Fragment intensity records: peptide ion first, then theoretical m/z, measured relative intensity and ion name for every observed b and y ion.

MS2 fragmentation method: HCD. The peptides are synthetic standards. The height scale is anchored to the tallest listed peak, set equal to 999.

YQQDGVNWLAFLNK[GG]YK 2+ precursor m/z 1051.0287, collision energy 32
- 147.113;90 y1
- 292.129;619 b2
- 310.176;140 y2
- 535.215;90 b4
- 552.314;230 y3
- 666.357;490 y4
- 691.305;120 b6
- 779.441;440 y5
- 926.509;609 y6
- 997.547;999 y7
- 1110.631;519 y8
- 1296.710;460 y9
- 1410.753;519 y10
- 1509.821;90 y11
- 1566.843;170 y12
- 1681.870;120 y13

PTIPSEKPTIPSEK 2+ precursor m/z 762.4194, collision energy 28
- 199.108;300 b2
- 312.192;200 b3
- 460.240;500 y4
- 606.827;733 y11^2
- 625.319;67 b6
- 663.369;300 y12^2
- 713.893;67 y13^2
- 753.414;466 b7
- 771.425;233 y7
- 899.520;100 y8
- 1064.599;233 b10
- 1115.594;67 y10
- 1212.647;999 y11

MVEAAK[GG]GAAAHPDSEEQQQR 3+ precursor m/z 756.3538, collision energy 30
- 175.119;30 y1
- 231.116;500 b2
- 303.178;20 y2
- 360.159;270 b3
- 431.196;120 b4
- 502.233;60 b5
- 558.749;260 y9^2
- 576.285;30 b11^2
- 627.279;100 y10^2
- 662.797;40 y11^2
- 688.337;40 y5
- 698.316;130 y12^2
- 733.835;100 y13^2
- 744.371;90 b6
- 762.345;999 y14^2
- 817.380;30 y6
- 883.414;609 y15^2
- 904.412;150 y7
- 918.913;659 b17^2
- 954.451;899 y17^2
- 1018.973;929 y18^2
- 1068.507;90 y19^2
- 1116.492;679 y9
- 1151.563;40 b11
- 1253.551;90 y10
- 1324.588;50 y11
- 1395.625;20 y12
- 1523.683;20 y14

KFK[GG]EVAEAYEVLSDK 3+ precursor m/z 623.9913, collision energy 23
- 147.113;90 y1
- 262.140;80 y2
- 349.172;370 y3
- 373.713;80 b5^2
- 409.232;260 b6^2
- 427.219;350 y7^2
- 462.256;370 y4
- 462.737;120 y8^2
- 473.753;619 b7^2
- 509.272;999 b8^2
- 527.259;90 y9^2
- 561.324;480 y5
- 590.803;310 b9^2
- 655.325;509 b10^2
- 690.367;759 y6
- 704.859;240 b11^2
- 746.420;210 b5
- 761.401;180 b12^2
- 817.457;310 b6
- 853.430;969 y7
- 924.467;679 y8
- 946.499;270 b7
- 1017.536;350 b8
- 1053.510;320 y9
- 1124.547;90 y10

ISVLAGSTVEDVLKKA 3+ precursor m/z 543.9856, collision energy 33
- 201.123;619 b2
- 218.150;390 y2
- 279.702;10 y5^2
- 300.192;480 b3
- 337.216;20 y6^2
- 346.245;260 y3
- 401.737;30 y7^2
- 413.276;40 b4
- 451.271;60 y8^2
- 459.329;160 y4
- 501.795;110 y9^2
- 545.311;130 y10^2
- 558.397;130 y5
- 573.822;539 y11^2
- 609.340;999 y12^2
- 665.882;729 y13^2
- 673.424;140 y6
- 715.417;240 y14^2
- 758.933;310 y15^2
- 802.467;300 y7
- 901.535;170 y8
- 1002.583;130 y9
- 1089.615;100 y10
- 1146.636;330 y11
- 1217.674;270 y12
- 1330.758;50 y13